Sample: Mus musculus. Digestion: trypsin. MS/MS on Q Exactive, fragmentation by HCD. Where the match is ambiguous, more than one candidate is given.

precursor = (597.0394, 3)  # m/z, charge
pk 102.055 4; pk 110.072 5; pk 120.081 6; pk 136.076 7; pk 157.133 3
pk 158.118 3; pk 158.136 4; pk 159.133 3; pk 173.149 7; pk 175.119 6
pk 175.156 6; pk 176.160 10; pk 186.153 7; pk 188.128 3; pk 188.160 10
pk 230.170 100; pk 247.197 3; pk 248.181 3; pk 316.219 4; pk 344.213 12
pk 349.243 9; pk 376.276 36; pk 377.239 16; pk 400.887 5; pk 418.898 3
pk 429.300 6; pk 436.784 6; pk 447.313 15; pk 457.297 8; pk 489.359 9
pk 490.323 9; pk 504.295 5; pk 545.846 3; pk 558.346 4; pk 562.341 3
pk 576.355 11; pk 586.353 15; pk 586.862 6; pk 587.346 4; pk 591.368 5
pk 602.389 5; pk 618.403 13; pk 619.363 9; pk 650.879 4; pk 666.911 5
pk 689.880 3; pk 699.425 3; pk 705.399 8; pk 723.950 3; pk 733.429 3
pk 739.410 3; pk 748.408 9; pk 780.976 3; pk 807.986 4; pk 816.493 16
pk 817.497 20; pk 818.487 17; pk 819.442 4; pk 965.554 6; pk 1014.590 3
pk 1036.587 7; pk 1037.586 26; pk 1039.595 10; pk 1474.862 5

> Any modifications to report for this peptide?
Yep: a TMT 6/10/11-plex tag on the N-terminus, a TMT 6/10/11-plex tag on K5 and a TMT 6/10/11-plex tag on K9.

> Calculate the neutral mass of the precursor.
The neutral mass is 1788.096 Da, from (m/z − 1.00728) × 3.

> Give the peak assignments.
376.276: y1 +K[+229.1629]
489.359: y2 +L
618.403: y3 +E
733.429: y4 +D
545.846: y5++ +K[+229.1629]
602.389: y6++ +I
666.911: y7++ +E
344.213: b1 +[+229.1629]-N
457.297: b2 +I
699.425: b4 +EI
586.353: b6++ +K[+229.1629]D
650.879: b7++ +E
316.219: a1
429.300: a2
558.346: a3
591.368: parent-NH3+++
102.055: E immonium
230.170: tag ion

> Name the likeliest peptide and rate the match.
{"[+229.1629]-NIEIK[+229.1629]DELK[+229.1629]": "high, 99%"}